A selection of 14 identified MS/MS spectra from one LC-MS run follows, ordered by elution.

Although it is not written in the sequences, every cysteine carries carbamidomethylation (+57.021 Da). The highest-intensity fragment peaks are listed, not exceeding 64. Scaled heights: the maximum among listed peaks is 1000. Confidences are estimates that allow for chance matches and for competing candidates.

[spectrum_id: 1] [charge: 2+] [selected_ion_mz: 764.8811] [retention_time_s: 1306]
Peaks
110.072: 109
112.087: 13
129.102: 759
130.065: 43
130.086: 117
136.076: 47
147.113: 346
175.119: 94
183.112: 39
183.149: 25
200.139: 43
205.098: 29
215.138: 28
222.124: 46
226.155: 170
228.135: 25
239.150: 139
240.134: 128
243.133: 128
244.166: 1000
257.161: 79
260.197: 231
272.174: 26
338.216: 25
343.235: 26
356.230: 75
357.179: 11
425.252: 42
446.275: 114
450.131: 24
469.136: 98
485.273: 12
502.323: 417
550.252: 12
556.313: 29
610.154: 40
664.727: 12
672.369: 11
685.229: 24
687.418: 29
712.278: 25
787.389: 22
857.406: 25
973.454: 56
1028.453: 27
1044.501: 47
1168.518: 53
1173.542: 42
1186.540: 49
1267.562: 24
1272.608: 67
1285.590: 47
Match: KQVEAGEDGNASVPK
ID confidence: 99%
Could also be: nothing close
Molecular formula: C63H105N19O25; Bonds covered: 11 of 14; Stretches of unproven order: K1-Q2, G6-E7, G9-N10
Marked peaks: 129.102 [y1-H2O], 130.086 [y1-NH3], 147.113 [y1], 200.139 [internal QV-CO], 226.155 [y2-H2O], 228.135 [internal QV], 239.150 [b2-H2O], 240.134 [b2-NH3], 244.166 [y2], 257.161 [b2], 338.216 [b3-H2O], 343.235 [y3], 356.230 [b3], 357.179 [internal QVE], 485.273 [b4], 550.252 [b11²⁺], 556.313 [b5], 672.369 [y7], 787.389 [y8], 857.406 [b8], 973.454 [y10], 1028.453 [b10], 1044.501 [y11], 1168.518 [b12-H2O], 1173.542 [y12], 1186.540 [b12], 1272.608 [y13], 1285.590 [b13]

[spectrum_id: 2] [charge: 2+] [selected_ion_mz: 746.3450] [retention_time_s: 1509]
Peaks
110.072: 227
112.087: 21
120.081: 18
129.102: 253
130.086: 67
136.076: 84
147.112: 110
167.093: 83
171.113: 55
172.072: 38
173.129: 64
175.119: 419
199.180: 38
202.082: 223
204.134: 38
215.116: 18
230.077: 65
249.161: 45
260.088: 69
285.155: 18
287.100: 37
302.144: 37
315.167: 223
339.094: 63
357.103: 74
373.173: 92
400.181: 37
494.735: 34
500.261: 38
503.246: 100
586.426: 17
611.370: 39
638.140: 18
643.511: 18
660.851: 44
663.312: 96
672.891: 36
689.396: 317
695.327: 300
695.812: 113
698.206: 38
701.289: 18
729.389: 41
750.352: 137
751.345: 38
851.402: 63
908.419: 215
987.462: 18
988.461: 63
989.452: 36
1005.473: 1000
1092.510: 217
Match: LGNDSPGTSYSTHR
ID confidence: 99%
Could also be: nothing close
Molecular formula: C61H94N20O24; Bonds covered: 10 of 13; Stretches of unproven order: L1-G2, S11-H13
Marked peaks: 110.072 [H immonium], 112.087 [R-NH3 immonium], 136.076 [Y immonium], 171.113 [b2], 172.072 [internal GN], 175.119 [y1], 202.082 [internal ND-CO], 230.077 [internal ND], 285.155 [b3], 287.100 [internal GND], 400.181 [b4], 494.735 [y9-NH3²⁺], 500.261 [y4], 503.246 [y9²⁺], 663.312 [y5], 750.352 [y6], 851.402 [y7], 908.419 [y8], 987.462 [y9-H2O], 988.461 [y9-NH3], 1005.473 [y9], 1092.510 [y10]

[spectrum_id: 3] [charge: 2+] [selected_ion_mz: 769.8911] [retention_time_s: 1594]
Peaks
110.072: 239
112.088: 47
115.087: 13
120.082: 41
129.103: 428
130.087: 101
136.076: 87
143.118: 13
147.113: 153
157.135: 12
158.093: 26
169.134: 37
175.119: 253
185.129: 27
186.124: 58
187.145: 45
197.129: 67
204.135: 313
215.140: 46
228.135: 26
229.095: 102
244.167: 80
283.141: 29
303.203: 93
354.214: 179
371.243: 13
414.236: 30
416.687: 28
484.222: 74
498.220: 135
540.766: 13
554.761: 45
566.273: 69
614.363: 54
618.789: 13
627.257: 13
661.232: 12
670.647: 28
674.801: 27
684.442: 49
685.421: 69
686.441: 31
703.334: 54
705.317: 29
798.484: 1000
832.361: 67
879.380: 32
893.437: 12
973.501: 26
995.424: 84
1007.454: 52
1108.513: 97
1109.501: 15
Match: GGNVTHHEYIQVGK
ID confidence: 99%
Could also be: nothing close
Molecular formula: C67H103N21O21; Bonds covered: 9 of 13; Stretches of unproven order: G1-N3, V4-H6
Marked peaks: 110.072 [H immonium], 129.103 [y1-H2O], 130.087 [y1-NH3], 136.076 [Y immonium], 147.113 [y1], 186.124 [y2-H2O], 204.135 [y2], 229.095 [b3], 303.203 [y3], 414.236 [y4-NH3], 416.687 [b8²⁺], 498.220 [b9²⁺], 554.761 [b10²⁺], 566.273 [b6], 618.789 [b11²⁺], 703.334 [b7], 832.361 [b8], 973.501 [y8], 995.424 [b9], 1108.513 [b10]

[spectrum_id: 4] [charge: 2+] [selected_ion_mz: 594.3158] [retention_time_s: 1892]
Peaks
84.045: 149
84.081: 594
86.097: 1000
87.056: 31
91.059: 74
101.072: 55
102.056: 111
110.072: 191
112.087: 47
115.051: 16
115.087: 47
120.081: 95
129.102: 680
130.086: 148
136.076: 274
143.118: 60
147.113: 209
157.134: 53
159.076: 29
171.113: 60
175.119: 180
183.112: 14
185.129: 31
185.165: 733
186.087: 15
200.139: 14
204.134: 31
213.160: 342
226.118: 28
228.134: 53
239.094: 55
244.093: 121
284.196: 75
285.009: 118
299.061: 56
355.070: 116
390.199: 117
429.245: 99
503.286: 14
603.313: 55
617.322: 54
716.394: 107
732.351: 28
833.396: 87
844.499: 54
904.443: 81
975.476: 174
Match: VLAATDNLNEK
ID confidence: 99%
Could also be: nothing close
Molecular formula: C50H86N14O19; Bonds covered: 8 of 10; Stretches of unproven order: V1-L2, N9-E10
Marked peaks: 84.045 [E-H2O immonium], 84.081 [K-NH3 immonium], 86.097 [L/I immonium], 87.056 [N immonium], 102.056 [E immonium], 129.102 [y1-H2O], 130.086 [y1-NH3], 147.113 [y1], 157.134 [internal LA-CO], 185.129 [internal LA], 185.165 [a2], 200.139 [internal NL-CO], 213.160 [b2], 228.134 [internal NL], 244.093 [internal NE], 284.196 [b3], 390.199 [y3], 503.286 [y4], 617.322 [y5], 732.351 [y6], 833.396 [y7], 904.443 [y8], 975.476 [y9]

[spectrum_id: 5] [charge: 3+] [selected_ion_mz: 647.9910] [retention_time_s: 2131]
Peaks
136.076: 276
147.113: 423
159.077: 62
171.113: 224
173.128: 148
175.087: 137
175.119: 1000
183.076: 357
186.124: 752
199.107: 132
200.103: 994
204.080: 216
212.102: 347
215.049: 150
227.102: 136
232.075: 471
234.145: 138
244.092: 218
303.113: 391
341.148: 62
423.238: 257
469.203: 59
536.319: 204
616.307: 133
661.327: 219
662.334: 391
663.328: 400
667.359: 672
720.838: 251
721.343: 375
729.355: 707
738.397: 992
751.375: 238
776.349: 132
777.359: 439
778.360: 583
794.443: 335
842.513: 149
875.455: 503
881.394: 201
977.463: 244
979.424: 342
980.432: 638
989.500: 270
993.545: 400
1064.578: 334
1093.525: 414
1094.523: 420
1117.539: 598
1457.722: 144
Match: LGEGKPENQNHAMIFTR
ID confidence: 99%
Could also be: nothing close
Molecular formula: C83H132N26O26S; Bonds covered: 10 of 16; Stretches of unproven order: L1-G2, E3-K5, P6-E7, N8-Q9, F15-T16
Marked peaks: 171.113 [b2], 175.119 [y1], 244.092 [internal GEG], 341.148 [internal PEN], 423.238 [y3], 469.203 [internal PENQ], 536.319 [y4], 616.307 [y10²⁺], 667.359 [y5], 720.838 [y12-NH3²⁺], 721.343 [y12-NH3²⁺ iso1], 729.355 [y12²⁺], 738.397 [y6], 751.375 [b14-H2O²⁺], 875.455 [y7], 989.500 [y8], 1457.722 [y12]

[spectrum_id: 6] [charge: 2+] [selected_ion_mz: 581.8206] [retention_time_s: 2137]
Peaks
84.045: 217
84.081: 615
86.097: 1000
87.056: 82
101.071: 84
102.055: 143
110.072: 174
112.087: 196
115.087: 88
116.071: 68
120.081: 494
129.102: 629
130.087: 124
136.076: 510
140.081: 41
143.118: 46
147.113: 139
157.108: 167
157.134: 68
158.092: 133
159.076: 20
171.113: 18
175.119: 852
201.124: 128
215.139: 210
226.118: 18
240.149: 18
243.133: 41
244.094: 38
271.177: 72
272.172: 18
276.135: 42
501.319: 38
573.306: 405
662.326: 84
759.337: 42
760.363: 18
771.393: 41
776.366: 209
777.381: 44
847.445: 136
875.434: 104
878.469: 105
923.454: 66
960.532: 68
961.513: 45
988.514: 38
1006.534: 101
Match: RQTFENVLR
ID confidence: 99%
Could also be: nothing close
Molecular formula: C50H83N17O15; Bonds covered: 6 of 8; From protein: Ras-related protein RABA2b (RABA2B, Q9LNW1); Stretches of unproven order: T3-E5
Marked peaks: 84.045 [E-H2O immonium], 86.097 [L/I immonium], 87.056 [N immonium], 101.071 [Q immonium], 102.055 [E immonium], 112.087 [R-NH3 immonium], 120.081 [F immonium], 157.108 [y1-H2O], 158.092 [y1-NH3], 175.119 [y1], 244.094 [internal EN], 271.177 [y2-NH3], 501.319 [y4], 573.306 [prec-NH3²⁺], 662.326 [b5], 759.337 [b6-NH3], 776.366 [b6], 847.445 [a7], 875.434 [b7], 878.469 [y7], 988.514 [b8], 1006.534 [y8]

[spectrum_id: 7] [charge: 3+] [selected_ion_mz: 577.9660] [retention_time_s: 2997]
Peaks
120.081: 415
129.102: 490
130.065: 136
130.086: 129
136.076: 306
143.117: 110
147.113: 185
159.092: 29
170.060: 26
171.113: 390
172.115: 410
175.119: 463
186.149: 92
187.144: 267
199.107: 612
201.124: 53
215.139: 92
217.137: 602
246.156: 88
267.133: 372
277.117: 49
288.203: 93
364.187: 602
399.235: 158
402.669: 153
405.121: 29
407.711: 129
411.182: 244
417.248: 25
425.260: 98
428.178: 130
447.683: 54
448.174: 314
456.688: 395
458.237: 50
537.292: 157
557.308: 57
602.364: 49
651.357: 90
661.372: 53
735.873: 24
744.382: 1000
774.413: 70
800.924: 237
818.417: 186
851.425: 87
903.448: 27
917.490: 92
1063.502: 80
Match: MIGEIDRVTYEHLR
ID confidence: 99%
Could also be: nothing close
Molecular formula: C75H122N22O23S; Bonds covered: 9 of 13; Stretches of unproven order: G3-E4, I5-D6, T9-E11
Marked peaks: 136.076 [Y immonium], 175.119 [y1], 217.137 [a2], 288.203 [y2], 364.187 [internal VTY], 425.260 [y3], 537.292 [y8²⁺], 651.357 [y10²⁺], 735.873 [y12-NH3²⁺], 744.382 [y12²⁺], 800.924 [y13²⁺], 818.417 [y6], 917.490 [y7]

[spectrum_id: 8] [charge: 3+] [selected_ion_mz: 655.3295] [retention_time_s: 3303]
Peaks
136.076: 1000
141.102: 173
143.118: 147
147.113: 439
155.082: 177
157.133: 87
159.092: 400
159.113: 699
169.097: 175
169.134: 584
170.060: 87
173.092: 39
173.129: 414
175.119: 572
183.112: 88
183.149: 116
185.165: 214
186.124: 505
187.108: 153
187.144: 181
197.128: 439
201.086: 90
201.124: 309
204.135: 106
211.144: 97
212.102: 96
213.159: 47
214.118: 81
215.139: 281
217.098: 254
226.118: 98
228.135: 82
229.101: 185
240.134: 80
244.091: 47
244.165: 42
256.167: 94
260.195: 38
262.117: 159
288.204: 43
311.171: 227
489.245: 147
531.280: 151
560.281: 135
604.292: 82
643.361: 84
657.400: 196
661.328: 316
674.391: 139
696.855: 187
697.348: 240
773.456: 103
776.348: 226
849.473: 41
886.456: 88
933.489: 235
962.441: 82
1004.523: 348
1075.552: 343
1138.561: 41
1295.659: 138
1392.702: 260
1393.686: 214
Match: FNPVNPGYAACVEEIRK
ID confidence: 99%
Could also be: nothing close
Molecular formula: C87H134N24O26S; Bonds covered: 9 of 16; Stretches of unproven order: F1-N2, P3-N5, G7-Y8, E13-R16
Marked peaks: 136.076 [Y immonium], 147.113 [y1], 262.117 [b2], 311.171 [internal NPV], 674.391 [y5], 696.855 [y12²⁺], 773.456 [y6], 933.489 [y7], 1004.523 [y8], 1075.552 [y9], 1295.659 [y11], 1392.702 [y12]

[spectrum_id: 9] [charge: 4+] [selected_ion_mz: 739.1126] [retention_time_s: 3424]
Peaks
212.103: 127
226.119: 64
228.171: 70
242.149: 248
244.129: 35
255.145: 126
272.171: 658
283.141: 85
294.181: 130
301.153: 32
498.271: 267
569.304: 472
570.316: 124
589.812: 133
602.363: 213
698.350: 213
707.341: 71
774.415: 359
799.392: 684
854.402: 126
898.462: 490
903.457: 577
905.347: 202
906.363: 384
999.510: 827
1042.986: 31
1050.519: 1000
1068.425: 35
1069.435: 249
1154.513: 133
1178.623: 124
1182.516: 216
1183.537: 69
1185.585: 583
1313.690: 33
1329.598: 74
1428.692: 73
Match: VAAASAAQSLHCQMVDKWTVTEAPEPR
ID confidence: 90%
Could also be: nothing close
Molecular formula: C126H201N37O41S2; Bonds covered: 11 of 26; Stretches of unproven order: V1-A3, A4-V15, P24-E25, P26-R27
Marked peaks: 242.149 [b3], 244.129 [internal DK], 255.145 [y2-NH3], 272.171 [y2], 301.153 [internal AAAS], 498.271 [y4], 569.304 [y5], 698.350 [y6], 799.392 [y7], 898.462 [y8], 999.510 [y9], 1185.585 [y10], 1313.690 [y11], 1428.692 [y12]

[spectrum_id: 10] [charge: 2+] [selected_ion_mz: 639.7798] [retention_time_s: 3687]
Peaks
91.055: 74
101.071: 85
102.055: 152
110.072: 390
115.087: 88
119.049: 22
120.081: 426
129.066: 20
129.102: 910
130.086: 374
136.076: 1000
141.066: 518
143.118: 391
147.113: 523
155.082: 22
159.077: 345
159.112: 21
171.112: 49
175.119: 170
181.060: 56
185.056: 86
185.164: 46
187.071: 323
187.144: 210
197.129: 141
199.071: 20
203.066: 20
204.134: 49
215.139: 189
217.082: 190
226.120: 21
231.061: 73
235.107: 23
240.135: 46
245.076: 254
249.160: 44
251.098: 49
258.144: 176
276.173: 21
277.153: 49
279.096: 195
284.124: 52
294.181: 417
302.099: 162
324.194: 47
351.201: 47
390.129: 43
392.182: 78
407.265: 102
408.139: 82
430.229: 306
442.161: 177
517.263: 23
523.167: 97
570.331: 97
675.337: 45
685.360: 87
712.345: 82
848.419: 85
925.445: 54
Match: ADDEYDYLFK
ID confidence: 99%
Could also be: nothing close
Molecular formula: C59H79N11O21; Bonds covered: 8 of 9; Stretches of unproven order: A1-D2
Marked peaks: 102.055 [E immonium], 120.081 [F immonium], 129.102 [y1-H2O], 130.086 [y1-NH3], 136.076 [Y immonium], 147.113 [y1], 159.077 [a2], 187.071 [b2], 203.066 [internal DD-CO], 217.082 [internal DE-CO], 231.061 [internal DD], 245.076 [internal DE], 277.153 [y2-NH3], 279.096 [internal YD], 294.181 [y2], 302.099 [b3], 390.129 [internal DEY-H2O], 392.182 [internal DYL], 407.265 [y3], 408.139 [internal DEY], 442.161 [internal YDY], 523.167 [internal DDEY], 570.331 [y4], 685.360 [y5], 848.419 [y6]

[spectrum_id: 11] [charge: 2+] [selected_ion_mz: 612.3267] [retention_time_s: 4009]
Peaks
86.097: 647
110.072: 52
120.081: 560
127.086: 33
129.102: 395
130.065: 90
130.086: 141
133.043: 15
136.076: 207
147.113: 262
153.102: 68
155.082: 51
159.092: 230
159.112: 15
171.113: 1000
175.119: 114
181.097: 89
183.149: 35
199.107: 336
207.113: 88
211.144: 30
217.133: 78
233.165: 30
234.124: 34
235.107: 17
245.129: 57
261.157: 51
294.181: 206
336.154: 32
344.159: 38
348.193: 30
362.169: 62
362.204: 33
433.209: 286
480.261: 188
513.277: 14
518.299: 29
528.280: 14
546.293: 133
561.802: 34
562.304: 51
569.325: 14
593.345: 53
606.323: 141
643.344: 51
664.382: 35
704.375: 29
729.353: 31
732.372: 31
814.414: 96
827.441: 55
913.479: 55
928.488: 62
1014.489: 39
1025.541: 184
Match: TPPTYALWFK
ID confidence: 99%
Could also be: nothing close
Molecular formula: C62H86N12O14; Bonds covered: 9 of 9; Stretches of unproven order: none
Marked peaks: 86.097 [L/I immonium], 120.081 [F immonium], 129.102 [y1-H2O], 130.086 [y1-NH3], 136.076 [Y immonium], 147.113 [y1], 159.092 [W immonium], 171.113 [a2], 181.097 [b2-H2O], 199.107 [b2], 207.113 [internal YA-CO], 235.107 [internal YA], 294.181 [y2], 336.154 [internal TYA], 344.159 [internal PTY-H2O], 348.193 [internal YAL], 362.169 [internal PTY], 433.209 [internal PTYA], 480.261 [y3], 513.277 [y8²⁺], 546.293 [internal PTYAL], 561.802 [y9²⁺], 593.345 [y4], 643.344 [internal PPTYAL], 664.382 [y5], 732.372 [internal PTYALW], 827.441 [y6], 928.488 [y7], 1025.541 [y8]
Probable second peptide in the scan: KPTELCLGDLVPFTNK, 3+, precursor 611.32. Ions: 261.157 [y2], 362.204 [y3], 569.325 [b5], 606.323 [y5], 1014.489 [b9]

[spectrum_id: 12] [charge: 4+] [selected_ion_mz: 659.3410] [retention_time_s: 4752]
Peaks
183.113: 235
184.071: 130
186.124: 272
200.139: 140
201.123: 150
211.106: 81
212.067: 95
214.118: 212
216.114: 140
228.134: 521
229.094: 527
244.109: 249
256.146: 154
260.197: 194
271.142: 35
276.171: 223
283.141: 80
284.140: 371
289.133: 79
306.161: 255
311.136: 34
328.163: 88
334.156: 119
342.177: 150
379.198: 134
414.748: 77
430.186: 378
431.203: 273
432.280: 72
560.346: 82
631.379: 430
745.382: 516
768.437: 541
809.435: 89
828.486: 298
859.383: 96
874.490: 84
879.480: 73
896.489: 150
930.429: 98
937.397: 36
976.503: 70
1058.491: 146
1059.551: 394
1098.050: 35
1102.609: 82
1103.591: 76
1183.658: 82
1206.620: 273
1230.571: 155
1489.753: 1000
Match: INNVGWWFKPWFYQHAQTALK
ID confidence: 99%
Could also be: nothing close
Molecular formula: C130H176N32O28; Bonds covered: 12 of 20; From protein: Delta(24)-sterol reductase (DIM, Q39085); Stretches of unproven order: I1-N2, V4-F8, P10-W11, T18-A19, L20-K21
Marked peaks: 186.124 [internal NV-CO], 200.139 [a2], 211.106 [b2-NH3], 214.118 [internal NV], 216.114 [internal GW-CO], 228.134 [b2], 229.094 [internal NN], 244.109 [internal GW], 256.146 [internal PW-CO], 260.197 [y2], 271.142 [internal NVG], 276.171 [internal FK], 284.140 [internal PW], 306.161 [internal WF-CO], 311.136 [internal FY], 328.163 [internal NNV], 334.156 [internal WF], 342.177 [b3], 430.186 [internal GWW], 432.280 [y4], 560.346 [y5], 631.379 [y6], 745.382 [y12²⁺], 768.437 [y7], 809.435 [y13²⁺], 859.383 [internal PWFYQH], 879.480 [y8-NH3], 896.489 [y8], 1059.551 [y9], 1206.620 [y10], 1489.753 [y12]

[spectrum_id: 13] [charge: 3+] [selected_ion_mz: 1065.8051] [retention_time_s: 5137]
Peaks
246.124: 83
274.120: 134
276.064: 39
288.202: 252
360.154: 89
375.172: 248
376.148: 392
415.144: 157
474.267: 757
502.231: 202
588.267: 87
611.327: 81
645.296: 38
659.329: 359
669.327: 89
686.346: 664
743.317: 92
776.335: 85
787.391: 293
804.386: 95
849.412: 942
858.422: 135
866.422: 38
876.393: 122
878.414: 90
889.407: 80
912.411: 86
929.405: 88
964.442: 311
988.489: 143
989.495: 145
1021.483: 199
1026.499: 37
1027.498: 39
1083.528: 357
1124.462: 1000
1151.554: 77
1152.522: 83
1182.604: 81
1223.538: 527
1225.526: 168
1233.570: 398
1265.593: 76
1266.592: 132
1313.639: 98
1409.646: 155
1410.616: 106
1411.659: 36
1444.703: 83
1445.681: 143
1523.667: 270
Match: TICLLDCPAPSDDTLNWVCDYPDGEIR
ID confidence: 90%
Could also be: nothing close
Molecular formula: C136H207N35O48S3; Bonds covered: 10 of 26; Stretches of unproven order: T1-C3, L4-C7, P8-L15, N16-W17, P22-D23, G24-E25, I26-R27
Marked peaks: 274.120 [internal IC], 276.064 [internal DC], 288.202 [y2], 375.172 [b3], 376.148 [internal DYP], 415.144 [internal PSDD], 474.267 [y4], 502.231 [internal CLLD], 669.327 [y6-NH3], 686.346 [y6], 849.412 [y7], 876.393 [b7], 964.442 [y8], 1124.462 [y9], 1223.538 [y10], 1523.667 [y12]

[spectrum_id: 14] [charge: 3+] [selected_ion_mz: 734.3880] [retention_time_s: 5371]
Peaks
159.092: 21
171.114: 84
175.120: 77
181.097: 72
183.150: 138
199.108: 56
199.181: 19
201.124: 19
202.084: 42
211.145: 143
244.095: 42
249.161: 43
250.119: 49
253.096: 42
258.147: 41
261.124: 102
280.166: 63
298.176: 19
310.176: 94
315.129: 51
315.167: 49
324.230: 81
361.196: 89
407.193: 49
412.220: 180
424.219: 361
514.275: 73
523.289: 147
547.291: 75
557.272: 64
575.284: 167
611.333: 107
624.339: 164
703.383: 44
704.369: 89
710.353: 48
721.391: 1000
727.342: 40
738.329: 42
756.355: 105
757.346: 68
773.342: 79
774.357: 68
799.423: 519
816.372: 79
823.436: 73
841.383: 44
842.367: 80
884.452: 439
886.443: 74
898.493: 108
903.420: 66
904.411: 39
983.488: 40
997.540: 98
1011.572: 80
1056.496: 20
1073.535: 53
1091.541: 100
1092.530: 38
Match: SGTTLNEAFLGLLYPTVNYK
ID confidence: 90%
Could also be: nothing close
Molecular formula: C102H157N23O31; Bonds covered: 9 of 19; Stretches of unproven order: S1-A8, F9-G11, Y19-K20
Marked peaks: 171.114 [internal LG], 181.097 [internal PT-H2O], 199.108 [internal PT], 201.124 [internal TV], 244.095 [internal NE], 261.124 [internal YP], 280.166 [internal PTV-H2O], 298.176 [internal PTV], 310.176 [y2], 315.129 [internal NEA], 315.167 [internal TVN], 361.196 [y6²⁺], 407.193 [y3-NH3], 412.220 [internal PTVN], 424.219 [y3], 523.289 [y4], 575.284 [internal PTVNY], 624.339 [y5], 703.383 [y6-H2O], 704.369 [y6-NH3], 721.391 [y6], 756.355 [b8-H2O], 757.346 [b8-NH3], 774.357 [b8], 884.452 [y7], 903.420 [b9-H2O], 904.411 [b9-NH3], 997.540 [y8], 1073.535 [b11-H2O], 1091.541 [b11]

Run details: Origin (species): Arabidopsis thaliana. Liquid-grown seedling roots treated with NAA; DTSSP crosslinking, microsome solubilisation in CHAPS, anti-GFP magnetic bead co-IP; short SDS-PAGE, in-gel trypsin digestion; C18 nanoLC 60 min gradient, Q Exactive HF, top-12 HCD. enzyme=trypsin.